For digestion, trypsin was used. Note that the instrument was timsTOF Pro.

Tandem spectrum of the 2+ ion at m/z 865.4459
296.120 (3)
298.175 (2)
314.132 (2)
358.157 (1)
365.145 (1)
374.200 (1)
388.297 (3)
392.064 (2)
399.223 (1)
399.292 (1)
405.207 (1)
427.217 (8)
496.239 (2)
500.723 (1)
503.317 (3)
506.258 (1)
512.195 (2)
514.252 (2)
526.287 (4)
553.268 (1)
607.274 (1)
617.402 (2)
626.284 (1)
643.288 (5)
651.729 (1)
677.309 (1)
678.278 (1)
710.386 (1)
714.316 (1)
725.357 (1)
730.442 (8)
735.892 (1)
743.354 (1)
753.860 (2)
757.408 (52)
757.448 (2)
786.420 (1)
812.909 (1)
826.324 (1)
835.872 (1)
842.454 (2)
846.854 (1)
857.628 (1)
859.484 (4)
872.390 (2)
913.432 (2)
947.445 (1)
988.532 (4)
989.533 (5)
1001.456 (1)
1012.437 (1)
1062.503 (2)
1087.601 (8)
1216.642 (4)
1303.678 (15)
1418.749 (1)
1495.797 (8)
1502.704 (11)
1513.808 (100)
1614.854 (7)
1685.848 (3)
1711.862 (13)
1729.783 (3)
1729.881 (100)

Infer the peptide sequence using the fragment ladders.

Precursor neutral mass is 1728.877 Da (m/z 865.4459, charge state 2+).

y ladder (C-terminus first), start = water + proton (19.018):
y 388.297: +369.279 = a gap of unknown composition
y 503.317: +115.020 = D
y 730.442: +227.125 = tentatively A + R, or L/I + N, or Q + V, order unknown
y 859.484: +129.042 = E
y 988.532: +129.048 = E
y 1087.601: +99.069 = V
y 1216.642: +129.041 = E
y 1303.678: +87.036 = S
y 1513.808: +210.130 = tentatively L/I + P, order unknown
y 1614.854: +101.046 = T
How far from the last y ion to MH+? 115.03 = D

Starting from a proton (1.007), the b series reads from the N-terminus:
b 314.132: +313.125 = a gap of unknown composition
b 427.217: +113.085 = L/I
b 514.252: +87.035 = S
b 643.288: +129.036 = E

b 314.132 plus y 1513.808 differs from the neutral mass plus two protons by 97.05 = P

The steps fix DTPLSEVEE[gap 227.125]D[gap 369.279], where a mass stands for residues that they leave open. L = Leu or Ile.

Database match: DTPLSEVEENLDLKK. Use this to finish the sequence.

NL accounts for the 227.125 gap (calc. 227.127).
LKK accounts for the 369.279 gap (calc. 369.274).
Whole peptide: calculated 1728.878 Da, measured 1728.877.

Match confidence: 99%
Peaks accounted for: 388.297 [y3], 503.317 [y4], 730.442 [y6], 859.484 [y7], 988.532 [y8], 1087.601 [y9], 1216.642 [y10], 1303.678 [y11], 1513.808 [y13], 757.408 [y13^2], 1614.854 [y14], 314.132 [b3], 427.217 [b4], 514.252 [b5], 643.288 [b6], 842.454 [y7-NH3], 1495.797 [y13-H2O], 296.120 [b3-H2O], 496.239 [b5-H2O], 399.223 [a4], 1729.881 [precursor], 298.175 [int(PLS)], 526.287 [int(PLSEV)], 989.533 [y8 isotope]